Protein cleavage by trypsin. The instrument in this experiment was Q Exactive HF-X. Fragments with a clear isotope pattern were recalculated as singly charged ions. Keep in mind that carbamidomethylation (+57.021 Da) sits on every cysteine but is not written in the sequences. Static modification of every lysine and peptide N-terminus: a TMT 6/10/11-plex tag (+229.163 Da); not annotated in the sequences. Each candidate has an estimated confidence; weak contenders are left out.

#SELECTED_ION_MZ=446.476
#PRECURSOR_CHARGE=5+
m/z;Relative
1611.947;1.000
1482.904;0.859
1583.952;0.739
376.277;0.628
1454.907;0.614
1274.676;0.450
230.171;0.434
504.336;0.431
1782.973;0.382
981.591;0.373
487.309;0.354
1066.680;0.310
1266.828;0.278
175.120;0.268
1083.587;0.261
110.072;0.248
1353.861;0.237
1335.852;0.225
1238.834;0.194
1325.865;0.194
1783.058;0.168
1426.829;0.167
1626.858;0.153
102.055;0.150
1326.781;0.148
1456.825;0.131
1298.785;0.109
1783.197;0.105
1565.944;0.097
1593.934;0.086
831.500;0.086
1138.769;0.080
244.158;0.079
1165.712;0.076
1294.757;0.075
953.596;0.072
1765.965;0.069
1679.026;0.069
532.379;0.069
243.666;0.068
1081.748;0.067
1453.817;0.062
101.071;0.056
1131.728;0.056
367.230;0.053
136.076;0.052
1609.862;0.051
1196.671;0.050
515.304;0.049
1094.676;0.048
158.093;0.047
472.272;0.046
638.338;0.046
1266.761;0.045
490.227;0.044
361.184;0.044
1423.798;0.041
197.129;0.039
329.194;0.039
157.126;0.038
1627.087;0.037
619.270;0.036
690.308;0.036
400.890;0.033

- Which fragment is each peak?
  376.28 y1 +K, 504.34 y2 +Q, 367.23 b1 +H, 1081.75 b3 +KK, 1138.77 b4 +G, 1266.83 b5 +Q, 1353.86 b6 +S, 1482.90 b7 +E, 1611.95 b8 +E, 487.31 y2-NH3, 244.16 y2-NH3(2+), 1335.85 b6-H2O, 1593.93 b8-H2O, 1238.83 a5, 1325.87 a6, 1454.91 a7, 1583.95 a8, 101.07 Q immonium, 102.06 E immonium, 110.07 H immonium, 230.17 whole tag

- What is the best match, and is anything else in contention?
  HKKGQSEEIQK
Confidence in the match: 99%

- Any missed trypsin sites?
  2 skipped, after K2 and K3.

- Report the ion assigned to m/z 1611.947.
  The peak at m/z 1611.947 is the ion b8, which here means the first 8 residues (HKKGQSEE), charge 1+.

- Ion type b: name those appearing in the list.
  b1, b3, b4, b5, b6, b7 and b8.

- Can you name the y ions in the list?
  y1 and y2.